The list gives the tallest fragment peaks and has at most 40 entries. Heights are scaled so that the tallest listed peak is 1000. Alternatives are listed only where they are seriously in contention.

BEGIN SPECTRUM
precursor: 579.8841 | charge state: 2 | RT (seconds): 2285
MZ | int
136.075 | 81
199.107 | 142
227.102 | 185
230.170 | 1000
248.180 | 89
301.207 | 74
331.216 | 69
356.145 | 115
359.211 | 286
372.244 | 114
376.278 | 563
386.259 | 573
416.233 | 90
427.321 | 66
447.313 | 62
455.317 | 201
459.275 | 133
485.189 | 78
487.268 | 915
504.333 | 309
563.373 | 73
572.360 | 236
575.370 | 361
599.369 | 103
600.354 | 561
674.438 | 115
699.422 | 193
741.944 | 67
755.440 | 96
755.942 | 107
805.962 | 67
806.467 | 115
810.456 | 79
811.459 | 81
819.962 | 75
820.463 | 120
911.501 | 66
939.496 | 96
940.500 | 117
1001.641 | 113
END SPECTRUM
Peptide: [TMT6plex]-AAINLAK[TMT6plex] - good
Modifications: a TMT 6/10/11-plex tag on the N-terminus and a TMT 6/10/11-plex tag on K7 | Molecular formula: C47[13C]8H97N11[15N]2O13 | Error: -0.1 ppm | Backbone bonds with an ion: 6 of 6 | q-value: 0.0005 | Species: Homo sapiens | Precursor neutral mass: 1157.754 Da
Fragment annotation: 230.170 is whole tag, 376.278 is y1, 674.438 is y4, 372.244 is b2, 599.369 is b4, 301.207 is b1, 447.313 is y2

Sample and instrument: The sample was obtained from Homo sapiens. Conditions of this sample: strain: SaOS-2; material: osteosarcoma cells; tmt mix: MST4 overexpression and empty vector control, three replicates each. The digestion used trypsin. The mass spectrometer used was Orbitrap Fusion, with HCD as the fragmentation method.